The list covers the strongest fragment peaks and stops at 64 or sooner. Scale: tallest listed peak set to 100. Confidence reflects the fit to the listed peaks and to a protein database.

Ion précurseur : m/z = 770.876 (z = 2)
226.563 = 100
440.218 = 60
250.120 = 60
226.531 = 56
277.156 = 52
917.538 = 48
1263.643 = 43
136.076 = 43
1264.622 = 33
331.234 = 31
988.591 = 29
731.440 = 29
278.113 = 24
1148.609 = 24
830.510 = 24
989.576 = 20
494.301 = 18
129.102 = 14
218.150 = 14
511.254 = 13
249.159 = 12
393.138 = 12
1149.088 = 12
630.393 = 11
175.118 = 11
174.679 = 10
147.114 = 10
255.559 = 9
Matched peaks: 250.120: a2 | 917.538: y9 | 1263.643: y12 | 136.076: imm Y | 988.591: y10 | 731.440: y7 | 278.113: b2 | 1148.609: y11 | 830.510: y8 | 393.138: b3 | 630.393: y6 | 175.118: y1
ID: NYDC(cam)ASVTGLTLAR
How sure: confident
Mods: carbamidomethylation on C4
Chemical formula: C64H105N19O23S
Monoisotopic mass: 1539.7351 Da
Bonds covered: 8 of 13
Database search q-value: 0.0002
Order not shown by the fragments: N1-Y2, G9-A13

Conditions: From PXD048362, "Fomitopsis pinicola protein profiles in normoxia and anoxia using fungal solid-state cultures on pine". The sample originates from Fomitopsis pinicola. Proteins run briefly into SDS-PAGE, excised as a single band, trypsin digested; peptides analysed by LC-MS/MS on an Orbitrap (Q-Exactive HF / Exploris 480). Proteins were cut into peptides with trypsin. Source instrument: Orbitrap Exploris 480.